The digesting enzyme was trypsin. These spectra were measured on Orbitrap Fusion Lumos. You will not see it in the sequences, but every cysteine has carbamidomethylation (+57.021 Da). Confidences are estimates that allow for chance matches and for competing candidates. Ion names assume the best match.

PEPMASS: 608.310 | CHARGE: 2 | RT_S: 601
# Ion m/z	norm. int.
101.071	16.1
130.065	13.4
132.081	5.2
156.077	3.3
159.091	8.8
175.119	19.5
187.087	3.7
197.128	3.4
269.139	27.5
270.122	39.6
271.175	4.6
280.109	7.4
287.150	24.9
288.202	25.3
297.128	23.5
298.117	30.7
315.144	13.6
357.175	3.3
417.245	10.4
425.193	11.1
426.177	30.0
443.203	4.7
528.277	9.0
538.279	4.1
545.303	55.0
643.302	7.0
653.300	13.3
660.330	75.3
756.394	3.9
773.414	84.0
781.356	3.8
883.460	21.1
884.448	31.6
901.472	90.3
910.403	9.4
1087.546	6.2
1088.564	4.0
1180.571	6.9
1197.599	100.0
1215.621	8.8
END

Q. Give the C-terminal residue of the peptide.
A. The residue is arginine (R).

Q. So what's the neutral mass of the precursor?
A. Evaluating 2 × (m/z − 1.00728) gives 1214.605 Da.

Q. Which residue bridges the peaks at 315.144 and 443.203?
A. Taking the difference yields 128.059, in agreement with glutamine (Q), residue mass 128.059.

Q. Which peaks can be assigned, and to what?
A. a1 = 101.071; immonium W = 159.091; y1 = 175.119; y2-NH3 = 271.175; a2 = 287.150; y2 = 288.202; b2-NH3 = 298.117; b2 = 315.144; internal-QLD = 357.175; y3 = 417.245; b3-H2O = 425.193; b3-NH3 = 426.177; b3 = 443.203; y4-NH3 = 528.277; b4-H2O = 538.279; y4 = 545.303; y5-NH3 = 643.302; b5-H2O = 653.300; y5 = 660.330; y6-NH3 = 756.394; y6 = 773.414; b6-H2O = 781.356; y7-H2O = 883.460; y7-NH3 = 884.448; y7 = 901.472; b7-H2O = 910.403; y8 = 1087.546

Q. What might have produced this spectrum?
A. QWQLDQELR
Match confidence: almost certain, 99%

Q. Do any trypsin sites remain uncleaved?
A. No, none.

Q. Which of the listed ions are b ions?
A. b2 and b3.

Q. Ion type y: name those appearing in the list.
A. y1, y2, y3, y4, y5, y6, y7 and y8.